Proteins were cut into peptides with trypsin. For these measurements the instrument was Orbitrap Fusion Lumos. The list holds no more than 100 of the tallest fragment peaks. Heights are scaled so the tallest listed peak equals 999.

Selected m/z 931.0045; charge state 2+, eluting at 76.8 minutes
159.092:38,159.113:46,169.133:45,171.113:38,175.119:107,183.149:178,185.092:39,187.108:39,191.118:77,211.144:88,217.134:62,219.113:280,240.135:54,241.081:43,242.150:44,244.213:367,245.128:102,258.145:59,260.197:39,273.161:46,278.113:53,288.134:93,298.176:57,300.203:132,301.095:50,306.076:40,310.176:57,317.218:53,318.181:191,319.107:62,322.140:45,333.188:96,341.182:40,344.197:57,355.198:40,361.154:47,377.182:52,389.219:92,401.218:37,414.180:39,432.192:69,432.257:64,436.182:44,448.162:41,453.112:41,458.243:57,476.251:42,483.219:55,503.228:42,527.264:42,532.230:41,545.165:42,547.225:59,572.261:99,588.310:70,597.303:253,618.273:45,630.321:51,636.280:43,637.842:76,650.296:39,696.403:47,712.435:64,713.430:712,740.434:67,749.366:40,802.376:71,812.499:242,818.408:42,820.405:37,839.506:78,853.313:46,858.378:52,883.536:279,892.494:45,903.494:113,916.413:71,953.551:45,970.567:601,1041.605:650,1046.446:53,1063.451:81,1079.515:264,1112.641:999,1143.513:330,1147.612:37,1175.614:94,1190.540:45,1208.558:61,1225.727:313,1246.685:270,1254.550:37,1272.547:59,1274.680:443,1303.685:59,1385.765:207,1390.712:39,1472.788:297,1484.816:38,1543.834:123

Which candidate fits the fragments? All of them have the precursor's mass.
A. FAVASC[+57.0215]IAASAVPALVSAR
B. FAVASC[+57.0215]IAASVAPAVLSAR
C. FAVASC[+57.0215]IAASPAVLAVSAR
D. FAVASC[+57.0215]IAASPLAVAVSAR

Candidate A.

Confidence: 99%
Peak annotations: 159.113 [internal VS-CO], 171.113 [internal AV], 175.119 [y1], 187.108 [internal VS], 191.118 [a2], 219.113 [b2], 240.135 [internal VAS-H2O], 242.150 [internal AVA], 258.145 [internal VAS], 301.095 [internal ASC[+57.0215]-H2O], 318.181 [b3], 319.107 [internal ASC[+57.0215]], 333.188 [y3], 355.198 [internal SAVP], 361.154 [internal SC[+57.0215]I], 389.219 [b4], 432.192 [internal ASC[+57.0215]I], 432.257 [y4], 458.243 [b5-H2O], 476.251 [b5], 618.273 [b6-H2O], 636.280 [b6], 696.403 [y7-NH3], 713.430 [y7], 749.366 [b7], 812.499 [y8], 820.405 [b8], 883.536 [y9], 953.551 [y10-NH3], 970.567 [y10], 1041.605 [y11], 1112.641 [y12], 1225.727 [y13], 1385.765 [y14], 1472.788 [y15], 1543.834 [y16]